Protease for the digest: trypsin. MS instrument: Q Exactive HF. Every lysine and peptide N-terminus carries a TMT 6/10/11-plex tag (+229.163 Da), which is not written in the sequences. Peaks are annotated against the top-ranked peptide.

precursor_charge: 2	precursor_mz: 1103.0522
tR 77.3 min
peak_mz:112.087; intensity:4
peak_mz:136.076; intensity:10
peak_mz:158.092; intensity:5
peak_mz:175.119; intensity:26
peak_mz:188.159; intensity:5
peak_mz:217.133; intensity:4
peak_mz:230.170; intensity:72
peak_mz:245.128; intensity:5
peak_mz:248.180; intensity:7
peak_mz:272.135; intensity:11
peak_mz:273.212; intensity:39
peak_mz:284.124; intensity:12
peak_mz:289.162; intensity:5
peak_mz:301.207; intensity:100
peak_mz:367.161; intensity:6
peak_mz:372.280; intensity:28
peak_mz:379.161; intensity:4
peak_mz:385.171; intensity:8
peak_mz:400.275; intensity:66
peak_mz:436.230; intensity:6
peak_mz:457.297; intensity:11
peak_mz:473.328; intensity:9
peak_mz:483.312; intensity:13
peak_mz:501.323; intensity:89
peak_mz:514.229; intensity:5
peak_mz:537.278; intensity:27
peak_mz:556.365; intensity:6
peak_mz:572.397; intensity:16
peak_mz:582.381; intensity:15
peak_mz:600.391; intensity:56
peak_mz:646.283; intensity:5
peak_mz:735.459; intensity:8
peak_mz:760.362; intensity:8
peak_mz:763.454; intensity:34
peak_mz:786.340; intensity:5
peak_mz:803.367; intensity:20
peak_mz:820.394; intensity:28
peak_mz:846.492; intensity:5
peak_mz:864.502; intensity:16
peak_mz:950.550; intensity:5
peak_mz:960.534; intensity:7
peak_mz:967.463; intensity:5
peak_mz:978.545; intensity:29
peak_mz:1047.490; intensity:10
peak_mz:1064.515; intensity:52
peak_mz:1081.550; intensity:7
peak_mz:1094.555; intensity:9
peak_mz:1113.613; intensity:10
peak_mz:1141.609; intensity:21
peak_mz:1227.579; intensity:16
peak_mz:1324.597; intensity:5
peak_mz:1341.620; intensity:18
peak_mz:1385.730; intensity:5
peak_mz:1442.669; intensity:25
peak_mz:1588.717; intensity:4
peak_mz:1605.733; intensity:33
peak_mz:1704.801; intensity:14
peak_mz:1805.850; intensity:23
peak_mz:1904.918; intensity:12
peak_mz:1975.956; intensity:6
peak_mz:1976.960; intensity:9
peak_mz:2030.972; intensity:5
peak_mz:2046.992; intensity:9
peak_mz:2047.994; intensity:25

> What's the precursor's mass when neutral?
Neutral mass = 2 × (m/z − 1.00728) = 2204.090 Da.

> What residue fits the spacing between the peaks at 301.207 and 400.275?
The interval measures 99.068 and matches valine (V), residue mass 99.068.

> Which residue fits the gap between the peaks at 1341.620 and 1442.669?
A gap of 101.049 fits threonine (T), residue mass 101.048.

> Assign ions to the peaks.
y1 at 175.119; y2 at 289.162; y3 at 436.230; y4 at 537.278; y7 at 820.394; y8 at 967.463; y9 at 1064.515; y10 at 1227.579; y11 at 1341.620; y12 at 1442.669; y13 at 1605.733; y13++ at 803.367; y14 at 1704.801; y15 at 1805.850; y16 at 1904.918; b1 at 301.207; b2 at 400.275; b3 at 501.323; b4 at 600.391; b5 at 763.454; b6 at 864.502; b7 at 978.545; b8 at 1141.609; b10 at 1385.730; y1-NH3 at 158.092; y2-NH3 at 272.135; y9-NH3 at 1047.490; y11-NH3 at 1324.597; y13-NH3 at 1588.717; b3-H2O at 483.312; b4-H2O at 582.381; b6-H2O at 846.492; b7-H2O at 960.534; a1 at 273.212; a2 at 372.280; a3 at 473.328; a4 at 572.397; a5 at 735.459; a7 at 950.550; a8 at 1113.613; p-NH3++ at 1094.555; int PF-CO at 217.133; int PF at 245.128; int PGE at 284.124; int YTN at 379.161; int PGET at 385.171; int PGETFN at 646.283; imm(R-NH3) at 112.087; imm(Y) at 136.076; whole tag at 230.170

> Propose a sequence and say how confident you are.
AVTVYTNYPFPGETFNR
How sure: 99%
Alternatives: none

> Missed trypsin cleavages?
None.

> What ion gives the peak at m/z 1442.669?
Ion: y12. m/z: 1442.669. Corresponds to the last 12 residues (TNYPFPGETFNR), charge 1+.